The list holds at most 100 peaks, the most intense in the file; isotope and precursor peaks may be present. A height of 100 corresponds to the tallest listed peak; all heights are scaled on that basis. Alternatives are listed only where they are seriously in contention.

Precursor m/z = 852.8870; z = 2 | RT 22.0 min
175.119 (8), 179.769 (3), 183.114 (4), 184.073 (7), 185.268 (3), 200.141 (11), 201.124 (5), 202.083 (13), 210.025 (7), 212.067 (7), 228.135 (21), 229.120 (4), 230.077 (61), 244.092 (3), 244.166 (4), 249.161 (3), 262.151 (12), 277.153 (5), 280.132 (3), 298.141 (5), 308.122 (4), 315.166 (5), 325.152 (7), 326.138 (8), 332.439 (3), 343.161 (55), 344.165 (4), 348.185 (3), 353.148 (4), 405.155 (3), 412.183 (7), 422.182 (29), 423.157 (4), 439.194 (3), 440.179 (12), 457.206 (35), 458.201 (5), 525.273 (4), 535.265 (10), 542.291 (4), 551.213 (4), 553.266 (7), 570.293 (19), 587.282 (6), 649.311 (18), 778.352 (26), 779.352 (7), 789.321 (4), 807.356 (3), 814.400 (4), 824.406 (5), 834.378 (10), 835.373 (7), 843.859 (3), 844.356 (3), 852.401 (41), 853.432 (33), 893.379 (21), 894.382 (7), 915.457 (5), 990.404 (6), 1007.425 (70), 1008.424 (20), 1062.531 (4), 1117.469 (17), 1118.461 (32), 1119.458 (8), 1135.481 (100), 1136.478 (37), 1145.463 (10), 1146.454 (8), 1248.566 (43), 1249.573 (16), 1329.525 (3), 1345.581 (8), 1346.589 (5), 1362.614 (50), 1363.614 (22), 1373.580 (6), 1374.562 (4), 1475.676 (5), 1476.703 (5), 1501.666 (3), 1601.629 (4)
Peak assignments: 175.119 (y1+ +R) | 262.151 (y2+ +S) | 422.182 (y3+ +C[Carbamidomethyl]) | 535.265 (y4+ +I) | 649.311 (y5+ +N) | 778.352 (y6+ +E) | 893.379 (y7+ +D) | 1007.425 (y8+ +N) | 1135.481 (y9+ +Q) | 1248.566 (y10+ +I) | 1362.614 (y11+ +N) | 230.077 (b2+ +ND) | 343.161 (b3+ +L) | 457.206 (b4+ +N) | 570.293 (b5+ +I) | 405.155 (y3-NH3+) | 990.404 (y8-NH3+) | 1117.469 (y9-H2O+) | 1118.461 (y9-NH3+) | 1345.581 (y11-NH3+) | 212.067 (b2-H2O+) | 325.152 (b3-H2O+) | 326.138 (b3-NH3+) | 439.194 (b4-H2O+) | 440.179 (b4-NH3+) | 553.266 (b5-NH3+) | 202.083 (a2+) | 315.166 (a3+) | 542.291 (a5+) | 200.141 (internal-LN-CO) | 201.124 (internal-DL-CO) | 228.135 (internal-LN) | 229.120 (internal-DL) | 244.092 (internal-EN) | 344.165 (b3+ iso1) | 779.352 (y6+ iso1) | 894.382 (y7+ iso1) | 1008.424 (y8+ iso1) | 1119.458 (y9-NH3+ iso1) | 1136.478 (y9+ iso1) | 1249.573 (y10+ iso1) | 1346.589 (y11-NH3+ iso1) | 1363.614 (y11+ iso1)
Candidate peptides:
  NDLNIQNDENIC[Carbamidomethyl]SR | near certain
PTMs: carbamidomethylation on C12; Monoisotopic mass: 1703.7533 Da; Precursor error: +3.6 ppm; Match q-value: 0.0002; Neutral mass: 1703.759 Da; Residues whose order the peaks leave open: N1-D2

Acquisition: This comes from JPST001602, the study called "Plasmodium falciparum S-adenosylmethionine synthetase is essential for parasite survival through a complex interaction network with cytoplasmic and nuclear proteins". Proteins were cut into peptides with trypsin. MS/MS fragmentation: HCD.